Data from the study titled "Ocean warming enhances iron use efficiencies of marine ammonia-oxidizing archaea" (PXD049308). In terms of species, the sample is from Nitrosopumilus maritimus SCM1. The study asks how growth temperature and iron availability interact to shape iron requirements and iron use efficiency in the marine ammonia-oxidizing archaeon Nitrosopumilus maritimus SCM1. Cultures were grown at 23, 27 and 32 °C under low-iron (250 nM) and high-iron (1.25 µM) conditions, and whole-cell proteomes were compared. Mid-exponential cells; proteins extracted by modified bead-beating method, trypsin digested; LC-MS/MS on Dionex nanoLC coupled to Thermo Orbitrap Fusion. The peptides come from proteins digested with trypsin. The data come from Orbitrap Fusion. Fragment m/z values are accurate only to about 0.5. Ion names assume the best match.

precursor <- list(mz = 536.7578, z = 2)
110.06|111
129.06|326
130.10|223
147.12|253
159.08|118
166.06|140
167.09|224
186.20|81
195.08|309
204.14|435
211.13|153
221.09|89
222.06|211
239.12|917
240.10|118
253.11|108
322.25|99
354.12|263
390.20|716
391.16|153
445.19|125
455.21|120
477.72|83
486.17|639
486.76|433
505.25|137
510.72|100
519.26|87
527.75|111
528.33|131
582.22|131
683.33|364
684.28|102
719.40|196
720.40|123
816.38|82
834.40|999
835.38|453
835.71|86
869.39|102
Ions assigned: H immonium (110.06); y1-H2O (129.06); y1 (147.12); W immonium (159.08); y2-H2O (186.20); y2 (204.14); a2 (211.13); b2-H2O (221.09); b2 (239.12); y4++ (253.11); b3 (354.12); y3 (390.20); y3 isotope (391.16); b4 (455.21); y8++ (486.17); y4 (505.25); p-H2O++ (527.75); b6 (683.33); b6 isotope (684.28); y6 (719.40); y7-H2O (816.38); y7 (834.40); y7 isotope (835.38); b7 (869.39)
Possible peptides: {"THDTIDWGK": 0.99}
Mods: none
Intensity explained: 73%
Backbone bonds with an ion: 8 of 8
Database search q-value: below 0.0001
Protein match: Phosphoenolpyruvate carboxykinase (ATP) (pckA, A9A589)